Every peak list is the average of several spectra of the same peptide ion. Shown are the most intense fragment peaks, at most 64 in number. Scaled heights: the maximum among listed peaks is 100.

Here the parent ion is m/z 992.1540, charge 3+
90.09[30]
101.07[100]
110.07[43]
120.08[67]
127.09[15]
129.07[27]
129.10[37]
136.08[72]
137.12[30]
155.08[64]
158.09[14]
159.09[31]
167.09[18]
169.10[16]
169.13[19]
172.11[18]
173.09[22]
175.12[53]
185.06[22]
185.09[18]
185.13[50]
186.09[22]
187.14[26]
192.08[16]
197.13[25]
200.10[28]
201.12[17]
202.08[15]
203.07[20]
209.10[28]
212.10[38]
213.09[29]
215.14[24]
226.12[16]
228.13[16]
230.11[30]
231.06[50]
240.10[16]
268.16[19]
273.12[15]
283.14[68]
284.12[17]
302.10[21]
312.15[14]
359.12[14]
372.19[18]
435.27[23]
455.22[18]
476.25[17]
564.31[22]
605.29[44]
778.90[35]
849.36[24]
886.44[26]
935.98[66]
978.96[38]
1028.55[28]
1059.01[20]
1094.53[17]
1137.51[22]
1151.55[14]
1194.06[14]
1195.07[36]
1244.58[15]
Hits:
1. ATQATLSNAMDVSQPNNWPRVEELFR (very likely, 90%)
Modified residues: none
Elemental formula: C128H200N38O42S
Bond coverage: 12 of 25
Protein: Threonine synthase (thrC, P00934)
Species: Escherichia coli
Order not shown by the fragments: A1-T2, Q3-A4, T5-L6, M10-D11, S13-Q14, P15-E22, L24-F25
Assignments:
90.09[30] ?
101.07[100] imm(Q)
110.07[43] ?
120.08[67] imm(F)
127.09[15] ?
129.07[27] ?
129.10[37] ?
136.08[72] ?
137.12[30] ?
155.08[64] b2-H2O
158.09[14] y1-NH3
159.09[31] imm(W)
167.09[18] ?
169.10[16] ?
169.13[19] ?
172.11[18] ?
173.09[22] b2
175.12[53] y1
185.06[22] ?
185.09[18] ?
185.13[50] ?
186.09[22] ?
187.14[26] ?
192.08[16] ?
197.13[25] ?
200.10[28] ?
201.12[17] ?
202.08[15] ?
203.07[20] ?
209.10[28] ?
212.10[38] ?
213.09[29] ?
215.14[24] ?
226.12[16] ?
228.13[16] ?
230.11[30] ?
231.06[50] ?
240.10[16] ?
268.16[19] ?
273.12[15] SNA internal
283.14[68] b3-H2O
284.12[17] b3-NH3
302.10[21] ?
312.15[14] ?
359.12[14] ?
372.19[18] b4
435.27[23] y3
455.22[18] b5-H2O
476.25[17] ?
564.31[22] y4
605.29[44] ?
778.90[35] y12(2+)
849.36[24] ?
886.44[26] y14(2+)
935.98[66] y15(2+)
978.96[38] ?
1028.55[28] y8-NH3
1059.01[20] y17(2+)
1094.53[17] y18(2+)
1137.51[22] ?
1151.55[14] y19(2+)
1194.06[14] ?
1195.07[36] y20(2+)
1244.58[15] ?

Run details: The sample was sourced from Escherichia coli. Fragmented using HCD.